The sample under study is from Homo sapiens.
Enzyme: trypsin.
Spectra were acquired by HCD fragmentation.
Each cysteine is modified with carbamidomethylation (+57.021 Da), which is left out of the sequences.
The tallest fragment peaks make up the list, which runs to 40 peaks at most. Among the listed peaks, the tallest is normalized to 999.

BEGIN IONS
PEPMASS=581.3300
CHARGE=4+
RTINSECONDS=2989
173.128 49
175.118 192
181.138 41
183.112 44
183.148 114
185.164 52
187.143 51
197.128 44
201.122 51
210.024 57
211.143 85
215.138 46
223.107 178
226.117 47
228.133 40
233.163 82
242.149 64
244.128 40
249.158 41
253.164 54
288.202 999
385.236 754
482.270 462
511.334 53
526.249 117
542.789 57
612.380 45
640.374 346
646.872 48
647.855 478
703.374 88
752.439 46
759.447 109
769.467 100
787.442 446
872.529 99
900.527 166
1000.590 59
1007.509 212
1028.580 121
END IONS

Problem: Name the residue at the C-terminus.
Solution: R, arginine.

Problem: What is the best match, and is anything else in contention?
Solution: IRQLEFLQPLAEDPRLDLR
Confidence in the match: confident, 99%

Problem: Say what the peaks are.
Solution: 288.202 [y2], 385.236 [y6(2+)], 647.855 [y11(2+)], 482.270 [int. DPRL], 787.442 [b6], 640.374 [b5], 175.118 [y1], 900.527 [b7], 1028.580 [b8], 526.249 [int. PLAED], 183.148 [int. PL-CO], 759.447 [a6], 769.467 [y6], 872.529 [a7], 703.374 [y12-NH3(2+)], 211.143 [int. PL], 242.149 [int. QL], 1000.590 [a8], 542.789 [y9(2+)], 253.164 [b2-NH3], 511.334 [b4], 646.872 [b11-NH3(2+)], 226.117 [int. QP], 752.439 [y6-NH3], 612.380 [a5]